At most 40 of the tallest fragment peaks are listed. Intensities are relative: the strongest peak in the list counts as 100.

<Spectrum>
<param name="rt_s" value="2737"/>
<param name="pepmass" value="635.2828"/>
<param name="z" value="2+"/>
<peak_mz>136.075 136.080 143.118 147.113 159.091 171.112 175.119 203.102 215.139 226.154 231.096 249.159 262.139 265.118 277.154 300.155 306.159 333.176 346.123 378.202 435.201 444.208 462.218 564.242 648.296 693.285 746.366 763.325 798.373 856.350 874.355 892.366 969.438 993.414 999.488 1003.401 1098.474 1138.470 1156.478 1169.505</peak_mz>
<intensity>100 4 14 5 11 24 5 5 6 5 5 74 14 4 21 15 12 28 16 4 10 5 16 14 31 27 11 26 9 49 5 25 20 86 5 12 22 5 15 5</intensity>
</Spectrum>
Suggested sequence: LYTEDWEADK
ID confidence: 99%
Calculated monoisotopic mass: 1268.5561 Da
Precursor mass error: -4.0 ppm
Explained intensity: 65%
Bonds covered: 9 of 9
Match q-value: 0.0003
Neutral mass: 1268.551 Da
Residues whose order the peaks leave open: none
Peak labels: 136.075 is imm. Y, 147.113 is y1, 159.091 is imm. W, 203.102 is internal-TE-CO, 231.096 is internal-TE, 249.159 is a2, 262.139 is y2, 265.118 is internal-YT, 277.154 is b2, 333.176 is y3, 346.123 is internal-TED, 378.202 is b3, 444.208 is y4-H2O, 462.218 is y4, 648.296 is y5, 763.325 is y6, 874.355 is y7-H2O, 892.366 is y7, 993.414 is y8, 1138.470 is y9-H2O, 1156.478 is y9
Likely interfering peptide: VAELYEEEMR (2+, m/z 634.79): 171.112 is b2, 175.119 is y1, 300.155 is b3, 306.159 is y2, 435.201 is y3, 564.242 is y4, 693.285 is y5, 856.350 is y6, 969.438 is y7, 1098.474 is y8, 1169.505 is y9

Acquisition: organism=Mus musculus. Sample details: material: soleus muscle fiber sarcoplasm, laser-microdissected; extract: tryptic digest. Proteolysis was carried out with trypsin. Measurements were performed with Q Exactive as the instrument.